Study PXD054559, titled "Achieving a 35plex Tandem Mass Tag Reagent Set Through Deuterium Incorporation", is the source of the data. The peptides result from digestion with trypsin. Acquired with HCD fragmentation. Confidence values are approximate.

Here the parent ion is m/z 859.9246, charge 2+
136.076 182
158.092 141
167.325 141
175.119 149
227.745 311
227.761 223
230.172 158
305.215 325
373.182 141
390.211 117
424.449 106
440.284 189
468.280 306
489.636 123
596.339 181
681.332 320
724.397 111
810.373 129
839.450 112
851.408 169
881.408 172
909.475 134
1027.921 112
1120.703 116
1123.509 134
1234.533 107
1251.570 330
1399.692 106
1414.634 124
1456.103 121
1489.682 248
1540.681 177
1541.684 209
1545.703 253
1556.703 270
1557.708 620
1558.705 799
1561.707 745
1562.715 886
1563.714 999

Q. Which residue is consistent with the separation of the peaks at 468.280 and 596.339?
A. The spacing of 128.059 matches glutamine (Q), whose residue mass is 128.059.

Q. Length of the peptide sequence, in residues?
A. Residues: 12.

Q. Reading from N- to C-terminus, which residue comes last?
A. R, arginine.

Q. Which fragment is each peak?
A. 136.08 = Y immonium; 158.09 = y1-NH3; 175.12 = y1; 305.22 = tag ion; 373.18 = y4-NH3; 390.21 = y4; 440.28 = a1; 468.28 = b1; 596.34 = b2; 681.33 = y6; 724.40 = b3; 810.37 = y7; 851.41 = precursor-NH3++; 881.41 = y8; 909.48 = b5; 1123.51 = y10; 1234.53 = y11-NH3; 1251.57 = y11

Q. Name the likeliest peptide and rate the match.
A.
1) (tmtpro)-YQQNAEQYGGTR | secure, 99%

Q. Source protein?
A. Histone-lysine N-methyltransferase SETD2 (SETD2, Q9BYW2), residues 1286 to 1297.